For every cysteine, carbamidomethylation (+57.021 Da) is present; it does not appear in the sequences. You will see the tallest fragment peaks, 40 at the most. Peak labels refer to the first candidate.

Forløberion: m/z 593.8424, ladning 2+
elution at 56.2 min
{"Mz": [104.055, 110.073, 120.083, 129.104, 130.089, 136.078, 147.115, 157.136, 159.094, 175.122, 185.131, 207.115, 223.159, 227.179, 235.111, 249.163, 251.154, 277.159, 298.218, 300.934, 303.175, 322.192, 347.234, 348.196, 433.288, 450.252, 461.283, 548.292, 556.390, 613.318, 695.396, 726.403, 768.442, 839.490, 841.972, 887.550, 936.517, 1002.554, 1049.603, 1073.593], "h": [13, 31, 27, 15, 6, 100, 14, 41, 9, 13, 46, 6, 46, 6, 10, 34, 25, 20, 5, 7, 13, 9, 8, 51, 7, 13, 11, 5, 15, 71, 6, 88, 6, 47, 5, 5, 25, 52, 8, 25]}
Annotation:
y1 +R	175.122
y2 +F	322.192
y3 +Q	450.252
y4 +Y	613.318
y5 +L	726.403
y6 +L	839.490
y7 +Y	1002.554
y8 +A	1073.593
b2 +IA	185.131
b3 +Y	348.196
b4 +L	461.283
a2	157.136
a4	433.288
int. AY-28	207.115
int. LL	227.179
int. AY	235.111
int. YL-28	249.163
int. YL	277.159
immonium F	120.083
immonium Y	136.078
Candidates:
1) IAYLLYQFR	0.99
Calculated mass: 1185.6546 Da
Error: +13.1 ppm
Cleavages seen: 8 of 8
Measured neutral mass: 1185.670 Da
Stretches of unproven order: none

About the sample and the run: The sample: material: bacterial cells; medium: meat simulation medium; time: exponential growth phase. The protease used was trypsin. Tandem mass spectra were obtained on Q Exactive HF-X by means of HCD fragmentation.